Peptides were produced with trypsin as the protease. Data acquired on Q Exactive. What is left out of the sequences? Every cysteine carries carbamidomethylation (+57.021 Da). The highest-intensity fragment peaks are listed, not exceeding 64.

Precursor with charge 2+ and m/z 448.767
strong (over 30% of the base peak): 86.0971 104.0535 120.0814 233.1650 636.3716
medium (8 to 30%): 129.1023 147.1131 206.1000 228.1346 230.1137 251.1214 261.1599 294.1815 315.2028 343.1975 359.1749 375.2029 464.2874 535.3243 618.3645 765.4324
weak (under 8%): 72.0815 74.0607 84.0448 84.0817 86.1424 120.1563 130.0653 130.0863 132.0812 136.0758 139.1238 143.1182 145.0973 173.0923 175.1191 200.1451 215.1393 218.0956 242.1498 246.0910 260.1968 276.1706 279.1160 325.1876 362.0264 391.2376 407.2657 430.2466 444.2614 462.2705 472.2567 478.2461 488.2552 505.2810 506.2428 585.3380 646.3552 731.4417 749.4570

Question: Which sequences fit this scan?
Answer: FLTAGIFK
P(correct): 0.99

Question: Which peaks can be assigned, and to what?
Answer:
74.0607	Imm-T
84.0817	Imm-K-17
86.0971	Imm-L/I
120.0814	Imm-F
129.1023	y1-18
130.0863	y1-17
145.0973	TA-28 internal
147.1131	y1
173.0923	TA internal
215.1393	LT internal
230.1137	TAG internal
233.1650	a2
242.1498	AGI internal
261.1599	b2
276.1706	y2-18
294.1815	y2
343.1975	LTAG internal
407.2657	y3
464.2874	y4
472.2567	b5-18
535.3243	y5
585.3380	b6-18
618.3645	y6-18
636.3716	y6
731.4417	y7-18
749.4570	y7
Apparently also in the isolation window: MFINMLK/2 at m/z 448.74, with y2 260.1968, b2 279.1160, y3 391.2376, y4 505.2810, b4 506.2428, y6 765.4324